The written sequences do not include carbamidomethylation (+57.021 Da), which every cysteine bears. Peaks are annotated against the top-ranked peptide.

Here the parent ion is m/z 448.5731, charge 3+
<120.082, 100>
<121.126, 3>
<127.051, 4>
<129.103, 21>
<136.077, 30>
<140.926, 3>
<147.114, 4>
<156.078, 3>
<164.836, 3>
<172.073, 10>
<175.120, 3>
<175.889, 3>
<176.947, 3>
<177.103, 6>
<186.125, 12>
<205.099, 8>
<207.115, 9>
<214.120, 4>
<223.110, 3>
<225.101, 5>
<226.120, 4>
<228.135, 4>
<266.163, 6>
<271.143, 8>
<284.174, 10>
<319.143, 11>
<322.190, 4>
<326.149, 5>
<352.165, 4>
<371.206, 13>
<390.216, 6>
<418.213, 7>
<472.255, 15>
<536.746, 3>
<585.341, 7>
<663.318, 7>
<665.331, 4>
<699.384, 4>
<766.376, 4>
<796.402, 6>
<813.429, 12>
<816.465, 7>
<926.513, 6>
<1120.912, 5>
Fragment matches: 147.114 (y1); 284.174 (y2); 371.206 (y3); 472.255 (y4); 585.341 (y5); 699.384 (y6); 813.429 (y7); 926.513 (y8); 205.099 (b2); 319.143 (b3); 418.213 (b4); 129.103 (y1-H2O); 266.163 (y2-H2O); 796.402 (y7-NH3); 177.103 (a2); 390.216 (a4); 172.073 (internal-GN); 186.125 (internal-NV-CO); 214.120 (internal-NV); 225.101 (internal-SH); 228.135 (internal-LN); 271.143 (internal-GNV); 326.149 (internal-TSH); 120.082 (immonium F)
Best candidate: FGNVLNNLTSHK
Reliability: 0.99
Lower-ranked matches: -
Modifications: none | Formula: C59H94N18O18 | Precursor mass error: -1.4 ppm | Intensity explained: 73% | Cleavages seen: 10 of 11 | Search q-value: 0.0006 | Protein: Xaa-Pro aminopeptidase 3 (LOC113494580, A0A7E5VKQ5) | Protein's organism: Trichoplusia ni | Measured neutral mass: 1342.697 Da

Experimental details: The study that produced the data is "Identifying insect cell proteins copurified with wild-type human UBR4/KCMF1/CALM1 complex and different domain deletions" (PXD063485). The material is from Trichoplusia ni. Enzyme used for proteolysis: trypsin. MS2 spectra: HCD, acquired on Orbitrap Exploris 480.